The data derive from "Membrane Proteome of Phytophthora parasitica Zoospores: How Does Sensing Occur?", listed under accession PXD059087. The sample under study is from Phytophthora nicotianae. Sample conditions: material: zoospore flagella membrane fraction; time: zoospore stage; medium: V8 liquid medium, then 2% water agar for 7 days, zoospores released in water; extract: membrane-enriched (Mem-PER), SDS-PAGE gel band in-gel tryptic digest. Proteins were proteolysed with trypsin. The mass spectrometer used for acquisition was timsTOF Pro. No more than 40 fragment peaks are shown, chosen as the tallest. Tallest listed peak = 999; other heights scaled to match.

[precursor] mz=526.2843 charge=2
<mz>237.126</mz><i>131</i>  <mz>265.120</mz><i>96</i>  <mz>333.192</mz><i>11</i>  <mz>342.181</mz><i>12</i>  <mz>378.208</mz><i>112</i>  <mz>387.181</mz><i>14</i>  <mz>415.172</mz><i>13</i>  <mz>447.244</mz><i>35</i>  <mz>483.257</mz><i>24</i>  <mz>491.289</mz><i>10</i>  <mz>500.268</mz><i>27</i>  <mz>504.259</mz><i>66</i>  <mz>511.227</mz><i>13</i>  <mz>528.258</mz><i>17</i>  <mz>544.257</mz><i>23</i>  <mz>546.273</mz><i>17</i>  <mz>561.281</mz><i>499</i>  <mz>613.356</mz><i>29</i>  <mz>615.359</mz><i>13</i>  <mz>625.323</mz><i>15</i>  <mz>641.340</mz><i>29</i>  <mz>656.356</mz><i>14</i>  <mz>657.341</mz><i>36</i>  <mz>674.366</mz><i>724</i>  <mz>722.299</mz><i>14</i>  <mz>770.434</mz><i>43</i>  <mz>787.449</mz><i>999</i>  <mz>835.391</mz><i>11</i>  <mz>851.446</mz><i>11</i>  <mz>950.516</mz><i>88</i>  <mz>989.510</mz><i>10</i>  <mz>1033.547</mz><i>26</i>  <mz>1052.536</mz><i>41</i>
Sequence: TYLIGGNWK
Assignment confidence: high, 99%
Modifications: none; Precursor mass error: +4.0 ppm; From protein: Triosephosphate isomerase (AM587_10011904, W2L7W1); Neutral mass: 1050.554 Da; Residues the ladder does not order: G6-N7, W8-K9
Matched peaks: y2 at 333.192; y4 at 504.259; y5 at 561.281; y6 at 674.366; y7 at 787.449; y8 at 950.516; b2 at 265.120; b3 at 378.208; b4 at 491.289; y5-NH3 at 544.257; y6-NH3 at 657.341; a2 at 237.126; internal-IGGN at 342.181; internal-GGNW at 415.172